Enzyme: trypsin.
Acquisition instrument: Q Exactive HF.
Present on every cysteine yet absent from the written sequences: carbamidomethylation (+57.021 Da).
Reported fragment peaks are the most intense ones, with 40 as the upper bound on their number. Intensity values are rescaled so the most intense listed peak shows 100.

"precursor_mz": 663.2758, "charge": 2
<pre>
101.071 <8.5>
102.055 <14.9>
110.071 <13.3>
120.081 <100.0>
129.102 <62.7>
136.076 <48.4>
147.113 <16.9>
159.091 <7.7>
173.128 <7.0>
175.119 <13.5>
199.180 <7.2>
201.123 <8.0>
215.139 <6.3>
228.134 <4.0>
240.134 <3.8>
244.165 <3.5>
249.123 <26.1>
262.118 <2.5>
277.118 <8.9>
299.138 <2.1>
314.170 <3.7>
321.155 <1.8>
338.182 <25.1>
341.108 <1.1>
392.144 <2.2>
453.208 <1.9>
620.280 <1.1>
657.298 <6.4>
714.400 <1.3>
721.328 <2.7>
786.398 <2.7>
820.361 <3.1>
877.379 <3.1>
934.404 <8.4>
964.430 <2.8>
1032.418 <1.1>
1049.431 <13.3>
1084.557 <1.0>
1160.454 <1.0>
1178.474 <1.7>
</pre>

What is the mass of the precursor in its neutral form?
1324.537 Da = 2 × (m/z − 1.00728).

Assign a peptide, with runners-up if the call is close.
FEDGGYGFDYR
P(correct): 99%

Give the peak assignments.
120.081 (immonium F), 136.076 (immonium Y), 249.123 (a2), 338.182 (y2), 102.055 (immonium E), 175.119 (y1), 1049.431 (y9), 277.118 (b2), 934.404 (y8), 657.298 (y5), 877.379 (y7), 820.361 (y6), 392.144 (b3), 453.208 (y3), 321.155 (y2-NH3), 1178.474 (y10), 1160.454 (y10-H2O)

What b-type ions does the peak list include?
b2 and b3.